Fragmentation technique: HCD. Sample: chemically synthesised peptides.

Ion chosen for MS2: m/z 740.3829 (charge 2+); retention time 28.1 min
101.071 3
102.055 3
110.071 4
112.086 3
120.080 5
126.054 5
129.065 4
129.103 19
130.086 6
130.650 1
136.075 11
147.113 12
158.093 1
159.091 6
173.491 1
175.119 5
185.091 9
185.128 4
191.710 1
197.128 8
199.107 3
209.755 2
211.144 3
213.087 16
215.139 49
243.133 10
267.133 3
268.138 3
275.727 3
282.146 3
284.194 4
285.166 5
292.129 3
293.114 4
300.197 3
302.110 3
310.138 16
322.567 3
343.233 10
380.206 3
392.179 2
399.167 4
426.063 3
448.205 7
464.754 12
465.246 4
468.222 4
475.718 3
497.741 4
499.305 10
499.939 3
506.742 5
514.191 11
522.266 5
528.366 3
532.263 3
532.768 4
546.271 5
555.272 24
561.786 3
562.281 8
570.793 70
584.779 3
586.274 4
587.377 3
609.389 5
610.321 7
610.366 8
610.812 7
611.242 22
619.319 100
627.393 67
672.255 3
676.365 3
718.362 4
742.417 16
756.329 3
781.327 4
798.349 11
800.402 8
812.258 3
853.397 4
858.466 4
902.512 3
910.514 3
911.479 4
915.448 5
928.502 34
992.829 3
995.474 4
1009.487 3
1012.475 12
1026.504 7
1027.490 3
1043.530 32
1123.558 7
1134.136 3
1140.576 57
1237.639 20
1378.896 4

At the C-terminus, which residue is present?
Lysine, K.

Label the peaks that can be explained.
y1 +K = 147.11, y3 +PV = 343.23, y5 +QR = 627.39, y6 +D = 742.42, y7 +W = 928.50, y7^2+ = 464.75, y8 +D = 1043.53, y8^2+ = 522.27, y9 +P = 1140.58, y9^2+ = 570.79, y10 +P = 1237.64, y10^2+ = 619.32, b2 +EI = 243.13, y1-H2O = 129.10, y1-NH3 = 130.09, y5-NH3 = 610.37, y7-NH3 = 911.48, y8-NH3 = 1026.50, y9-NH3 = 1123.56, y9-H2O^2+ = 561.79, y9-NH3^2+ = 562.28, y10-H2O^2+ = 610.32, y10-NH3^2+ = 610.81, a1 = 102.06, a2 = 215.14, int. PD-CO = 185.09, int. PV = 197.13, int. IP = 211.14, int. PD = 213.09, int. QR = 285.17, int. DW = 302.11, int. PPD = 310.14, int. PDW = 399.17, int. PDWD = 514.19, int. WDQR = 586.27, int. PPDWD = 611.24, int. PDWDQR = 798.35, imm(Q) = 101.07, imm(R-NH3) = 112.09, imm(W) = 159.09

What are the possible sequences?
EIPPDWDQRPVK (confidence 0.99)

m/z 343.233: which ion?
The signal at m/z 343.233 is annotated y3: the last 3 residues (PVK), charge 1+.

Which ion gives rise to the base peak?
The ion y10^2+ gives the peak at m/z 619.319; it corresponds to the last 10 residues (PPDWDQRPVK), charge 2+.

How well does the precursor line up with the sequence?
The theoretical value, m/z 740.3832, yields a relative error of -0.4 ppm.